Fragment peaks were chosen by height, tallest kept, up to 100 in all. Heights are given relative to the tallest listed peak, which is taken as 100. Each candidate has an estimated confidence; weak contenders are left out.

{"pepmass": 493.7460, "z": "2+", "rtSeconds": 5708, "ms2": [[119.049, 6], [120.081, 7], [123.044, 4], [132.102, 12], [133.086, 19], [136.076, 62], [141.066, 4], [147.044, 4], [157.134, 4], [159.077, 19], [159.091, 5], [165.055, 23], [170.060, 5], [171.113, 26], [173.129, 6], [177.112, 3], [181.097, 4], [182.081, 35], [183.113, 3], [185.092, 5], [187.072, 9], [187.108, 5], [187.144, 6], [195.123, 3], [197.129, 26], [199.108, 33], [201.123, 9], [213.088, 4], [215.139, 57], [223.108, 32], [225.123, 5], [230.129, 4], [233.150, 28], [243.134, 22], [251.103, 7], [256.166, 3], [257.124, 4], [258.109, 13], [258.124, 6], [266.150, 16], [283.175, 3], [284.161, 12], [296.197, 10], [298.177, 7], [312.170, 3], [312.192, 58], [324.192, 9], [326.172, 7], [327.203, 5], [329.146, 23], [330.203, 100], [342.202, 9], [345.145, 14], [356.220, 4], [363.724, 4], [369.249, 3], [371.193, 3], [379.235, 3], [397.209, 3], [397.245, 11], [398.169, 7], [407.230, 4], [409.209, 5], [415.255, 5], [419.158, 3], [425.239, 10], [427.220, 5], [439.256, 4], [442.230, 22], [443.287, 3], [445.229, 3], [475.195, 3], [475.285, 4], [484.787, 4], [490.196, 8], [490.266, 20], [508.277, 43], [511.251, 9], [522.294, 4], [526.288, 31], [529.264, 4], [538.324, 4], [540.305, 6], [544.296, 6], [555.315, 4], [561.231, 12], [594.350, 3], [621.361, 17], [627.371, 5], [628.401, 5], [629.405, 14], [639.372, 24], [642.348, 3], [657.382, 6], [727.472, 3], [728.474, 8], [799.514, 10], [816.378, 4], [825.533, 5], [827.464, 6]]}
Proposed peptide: DAAALISYY (99%)
Modified residues: none | Elemental formula: C46H67N9O15 | Precursor error: +1.8 ppm | Intensity explained: 17% | Organism: Homo sapiens | Neutral mass: 985.477 Da
Peak labels: 136.076 (imm(Y)); 182.081 (y(1)); 329.146 (b(4)); 442.230 (b(5)); 159.077 (a(2)); 345.145 (y(2)); 258.109 (b(3)); 187.072 (b(2)); 555.315 (b(6)); 642.348 (b(7))

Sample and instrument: The sample material stems from Homo sapiens. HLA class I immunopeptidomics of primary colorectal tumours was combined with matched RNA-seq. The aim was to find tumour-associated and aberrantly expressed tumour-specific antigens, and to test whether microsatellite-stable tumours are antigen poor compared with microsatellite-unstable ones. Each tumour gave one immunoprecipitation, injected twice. Sample conditions: material: primary tumor tissue (colon); clinical group: colorectal adenocarcinoma; extract: HLA class I peptides (W6/32 immunoprecipitation). There was no protease digestion in this experiment. Run on Orbitrap Ascend.